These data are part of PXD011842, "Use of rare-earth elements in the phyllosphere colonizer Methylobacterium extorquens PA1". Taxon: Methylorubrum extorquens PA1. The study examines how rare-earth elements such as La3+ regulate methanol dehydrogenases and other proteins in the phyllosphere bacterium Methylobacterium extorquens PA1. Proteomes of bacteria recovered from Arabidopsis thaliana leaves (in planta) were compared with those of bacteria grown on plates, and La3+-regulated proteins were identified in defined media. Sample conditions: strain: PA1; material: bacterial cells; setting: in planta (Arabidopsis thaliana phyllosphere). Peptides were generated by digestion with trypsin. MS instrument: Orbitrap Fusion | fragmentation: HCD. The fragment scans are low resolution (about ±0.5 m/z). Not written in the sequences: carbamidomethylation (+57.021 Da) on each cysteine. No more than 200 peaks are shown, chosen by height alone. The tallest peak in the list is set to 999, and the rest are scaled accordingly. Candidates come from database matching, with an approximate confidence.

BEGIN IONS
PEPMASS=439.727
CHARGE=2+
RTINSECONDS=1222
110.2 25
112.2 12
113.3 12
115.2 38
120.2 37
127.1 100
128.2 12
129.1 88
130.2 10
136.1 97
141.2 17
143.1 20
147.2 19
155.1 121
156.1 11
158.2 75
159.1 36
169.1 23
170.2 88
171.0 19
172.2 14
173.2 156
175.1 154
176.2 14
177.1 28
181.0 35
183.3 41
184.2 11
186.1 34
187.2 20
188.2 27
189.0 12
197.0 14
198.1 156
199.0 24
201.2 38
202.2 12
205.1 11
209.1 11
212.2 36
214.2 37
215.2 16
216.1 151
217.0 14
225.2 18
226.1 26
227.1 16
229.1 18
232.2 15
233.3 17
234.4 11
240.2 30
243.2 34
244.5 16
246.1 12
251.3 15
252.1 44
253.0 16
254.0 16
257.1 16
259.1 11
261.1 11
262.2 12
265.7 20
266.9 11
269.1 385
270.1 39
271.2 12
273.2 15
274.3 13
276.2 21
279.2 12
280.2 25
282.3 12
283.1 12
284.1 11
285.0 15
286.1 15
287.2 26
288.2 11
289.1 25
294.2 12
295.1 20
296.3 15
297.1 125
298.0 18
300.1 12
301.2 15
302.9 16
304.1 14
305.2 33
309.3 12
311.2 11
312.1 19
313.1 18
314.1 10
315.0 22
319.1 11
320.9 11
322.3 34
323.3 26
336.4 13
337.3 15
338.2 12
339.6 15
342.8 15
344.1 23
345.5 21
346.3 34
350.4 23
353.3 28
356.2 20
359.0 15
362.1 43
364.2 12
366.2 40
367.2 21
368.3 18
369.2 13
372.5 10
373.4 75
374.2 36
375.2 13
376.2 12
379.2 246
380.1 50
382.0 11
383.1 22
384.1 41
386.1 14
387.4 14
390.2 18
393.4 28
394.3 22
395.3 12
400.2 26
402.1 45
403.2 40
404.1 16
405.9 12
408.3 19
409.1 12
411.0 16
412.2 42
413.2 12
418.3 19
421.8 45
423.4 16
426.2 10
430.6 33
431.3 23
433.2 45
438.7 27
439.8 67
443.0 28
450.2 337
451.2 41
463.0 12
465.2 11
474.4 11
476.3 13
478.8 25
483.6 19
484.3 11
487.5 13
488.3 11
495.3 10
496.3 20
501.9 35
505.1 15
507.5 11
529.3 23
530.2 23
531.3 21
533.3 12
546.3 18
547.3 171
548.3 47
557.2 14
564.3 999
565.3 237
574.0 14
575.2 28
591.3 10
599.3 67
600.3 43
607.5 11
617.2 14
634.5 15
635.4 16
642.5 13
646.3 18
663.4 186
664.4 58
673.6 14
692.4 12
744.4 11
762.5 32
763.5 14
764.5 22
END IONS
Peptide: GGTVNAGFR
Est. probability: 99%
PTMs: none
Molecular formula: C37H59N13O12
Explained intensity: 40%
Backbone bonds with an ion: 6 of 8
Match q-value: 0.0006
Measured neutral mass: 877.439 Da
Stretches of unproven order: G1-T3
Peak annotations: 175.1 y1; 322.3 y2; 379.2 y3; 450.2 y4; 564.3 y5; 663.4 y6; 216.1 b3; 305.2 y2-NH3; 547.3 y5-NH3; 198.1 b3-H2O; 297.1 b4-H2O; 412.2 b5-NH3; 188.2 a3; 380.1 y3 13C; 413.2 b5-NH3 13C; 451.2 y4 13C; 548.3 y5-NH3 13C; 565.3 y5 13C; 664.4 y6 13C